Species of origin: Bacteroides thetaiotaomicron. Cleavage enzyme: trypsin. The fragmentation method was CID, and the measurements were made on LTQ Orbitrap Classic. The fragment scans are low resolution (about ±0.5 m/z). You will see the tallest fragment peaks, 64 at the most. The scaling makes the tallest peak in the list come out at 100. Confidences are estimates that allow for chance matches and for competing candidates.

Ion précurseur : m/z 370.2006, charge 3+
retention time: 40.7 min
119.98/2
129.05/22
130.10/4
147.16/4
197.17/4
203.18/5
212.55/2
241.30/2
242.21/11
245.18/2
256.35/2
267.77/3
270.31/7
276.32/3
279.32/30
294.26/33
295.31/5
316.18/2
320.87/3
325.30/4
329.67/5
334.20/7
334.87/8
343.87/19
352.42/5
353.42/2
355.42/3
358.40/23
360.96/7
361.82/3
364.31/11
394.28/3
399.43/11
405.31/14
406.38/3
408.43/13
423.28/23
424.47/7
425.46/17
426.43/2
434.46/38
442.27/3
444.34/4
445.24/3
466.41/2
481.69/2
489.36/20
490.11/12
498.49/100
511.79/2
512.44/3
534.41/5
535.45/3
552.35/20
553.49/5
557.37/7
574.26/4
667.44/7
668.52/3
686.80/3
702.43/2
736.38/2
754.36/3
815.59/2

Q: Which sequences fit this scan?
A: {"LKLSDEEFK": "high, 99%"}

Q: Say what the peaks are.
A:
mz,ion
147.16,y1+
242.21,b2+
279.32,b5++
294.26,y2+
334.20,y5++
343.87,b6++
355.42,b3+
364.31,prec-H2O+++
399.43,b7-H2O++
405.31,y3-H2O+
406.38,y3-H2O+ 13C
408.43,b7++
423.28,y3+
424.47,y3+ 13C
425.46,y7-H2O++
434.46,y7++
442.27,b4+
489.36,y8-H2O++
498.49,y8++
552.35,y4+
553.49,y4+ 13C
557.37,b5+
667.44,y5+
668.52,y5+ 13C
754.36,y6+
815.59,b7+

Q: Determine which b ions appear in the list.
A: b2, b3, b4, b5, b6 and b7.